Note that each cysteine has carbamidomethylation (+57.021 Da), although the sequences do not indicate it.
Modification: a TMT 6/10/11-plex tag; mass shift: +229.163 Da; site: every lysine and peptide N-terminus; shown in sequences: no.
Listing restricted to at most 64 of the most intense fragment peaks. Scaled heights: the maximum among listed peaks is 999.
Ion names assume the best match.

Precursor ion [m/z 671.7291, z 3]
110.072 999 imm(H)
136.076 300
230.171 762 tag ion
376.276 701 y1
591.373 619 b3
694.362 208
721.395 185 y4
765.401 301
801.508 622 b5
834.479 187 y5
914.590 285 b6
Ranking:
  IFTPLLHQIESEK	99%
Modified residues: only the fixed ones
Elemental formula: C88[13C]8H155N19[15N]2O25
Calculated monoisotopic mass: 2012.1712 Da
Precursor error: -2.8 ppm
Bond coverage: 6 of 12
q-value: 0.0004
Organism: Danio rerio
Order taken from the database: I1-T3, P4-L5, H7-Q8, E10-E12

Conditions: Sample species: Danio rerio. The sample: material: testis; time: 21 days exposure. The enzyme used for digestion was trypsin. For these measurements the instrument was Q Exactive.